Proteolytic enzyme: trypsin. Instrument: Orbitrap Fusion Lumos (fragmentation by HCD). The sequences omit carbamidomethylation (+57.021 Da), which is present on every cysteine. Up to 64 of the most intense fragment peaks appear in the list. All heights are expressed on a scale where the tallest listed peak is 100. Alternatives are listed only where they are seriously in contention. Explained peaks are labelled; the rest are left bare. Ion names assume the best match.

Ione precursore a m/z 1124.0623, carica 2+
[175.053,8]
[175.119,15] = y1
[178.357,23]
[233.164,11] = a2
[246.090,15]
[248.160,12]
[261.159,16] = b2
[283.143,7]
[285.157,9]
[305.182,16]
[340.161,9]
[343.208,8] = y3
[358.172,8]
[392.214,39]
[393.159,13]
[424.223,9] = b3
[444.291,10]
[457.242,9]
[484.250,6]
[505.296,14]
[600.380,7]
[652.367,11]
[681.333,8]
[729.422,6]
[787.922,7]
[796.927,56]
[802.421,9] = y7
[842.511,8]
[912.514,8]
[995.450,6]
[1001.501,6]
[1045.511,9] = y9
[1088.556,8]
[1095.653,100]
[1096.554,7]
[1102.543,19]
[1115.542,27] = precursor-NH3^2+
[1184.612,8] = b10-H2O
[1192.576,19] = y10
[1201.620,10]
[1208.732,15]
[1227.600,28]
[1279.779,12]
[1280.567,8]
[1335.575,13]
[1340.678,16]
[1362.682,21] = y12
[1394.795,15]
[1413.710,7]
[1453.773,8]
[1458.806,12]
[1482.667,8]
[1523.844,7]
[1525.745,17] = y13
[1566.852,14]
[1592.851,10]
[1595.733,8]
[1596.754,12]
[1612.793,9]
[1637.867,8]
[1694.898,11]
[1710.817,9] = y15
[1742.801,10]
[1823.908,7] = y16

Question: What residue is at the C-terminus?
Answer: Arginine, symbol R.

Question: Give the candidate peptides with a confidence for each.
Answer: FIYINAYGIFQDMITNPAR
Estimated confidence: fairly high, 90%
Further peaks fit a co-eluting peptide: GALNVGAVLILPEGFELAPPDR (2+, m/z 1124.62): y4 484.250, y9 1001.501, y11 1227.600, y12 1340.678, y13 1453.773, y14 1566.852